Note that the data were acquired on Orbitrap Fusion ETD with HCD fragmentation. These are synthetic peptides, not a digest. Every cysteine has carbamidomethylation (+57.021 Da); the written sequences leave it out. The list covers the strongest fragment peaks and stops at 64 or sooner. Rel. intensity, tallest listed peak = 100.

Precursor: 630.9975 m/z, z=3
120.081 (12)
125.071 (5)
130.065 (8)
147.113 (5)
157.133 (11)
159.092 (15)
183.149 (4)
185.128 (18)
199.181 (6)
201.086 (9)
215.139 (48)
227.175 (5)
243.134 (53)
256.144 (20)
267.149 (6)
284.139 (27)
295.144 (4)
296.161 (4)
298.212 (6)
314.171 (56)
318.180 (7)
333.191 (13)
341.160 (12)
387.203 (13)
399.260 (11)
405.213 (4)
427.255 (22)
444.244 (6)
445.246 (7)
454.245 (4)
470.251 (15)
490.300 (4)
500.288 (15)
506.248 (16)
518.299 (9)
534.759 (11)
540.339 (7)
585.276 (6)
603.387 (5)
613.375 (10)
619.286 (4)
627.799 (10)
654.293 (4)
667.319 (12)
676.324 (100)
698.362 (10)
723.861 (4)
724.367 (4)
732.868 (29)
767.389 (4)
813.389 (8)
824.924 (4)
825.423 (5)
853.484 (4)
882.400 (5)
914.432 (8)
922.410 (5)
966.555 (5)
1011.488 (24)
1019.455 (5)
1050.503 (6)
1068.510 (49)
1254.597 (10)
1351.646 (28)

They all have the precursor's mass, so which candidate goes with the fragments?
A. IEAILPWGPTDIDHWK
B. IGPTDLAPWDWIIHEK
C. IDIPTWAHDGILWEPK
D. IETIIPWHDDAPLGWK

The answer is A.

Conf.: 0.99
Fragment ions:
- 147.113: y1
- 157.133: internal-AI-CO
- 159.092: W immonium
- 185.128: internal-AI
- 199.181: internal-IL-CO
- 201.086: internal-EA
- 215.139: a2
- 227.175: internal-IL
- 243.134: b2
- 284.139: y4-H2O++
- 296.161: b3-H2O
- 298.212: internal-AIL
- 314.171: b3
- 333.191: y2
- 341.160: internal-PWG
- 399.260: a4
- 427.255: b4
- 454.245: internal-LPWG
- 470.251: y3
- 506.248: y8++
- 534.759: y9++
- 540.339: b5
- 585.276: y4
- 619.286: y10-NH3++
- 627.799: y10++
- 654.293: internal-PWGPTD
- 667.319: y11-H2O++
- 676.324: y11++
- 698.362: y5
- 723.861: y12-H2O++
- 724.367: y12-H2O++ 13C
- 732.868: y12++
- 813.389: y6
- 824.924: y14++
- 825.423: y14++ 13C
- 914.432: y7
- 1011.488: y8
- 1050.503: y9-H2O
- 1068.510: y9
- 1254.597: y10
- 1351.646: y11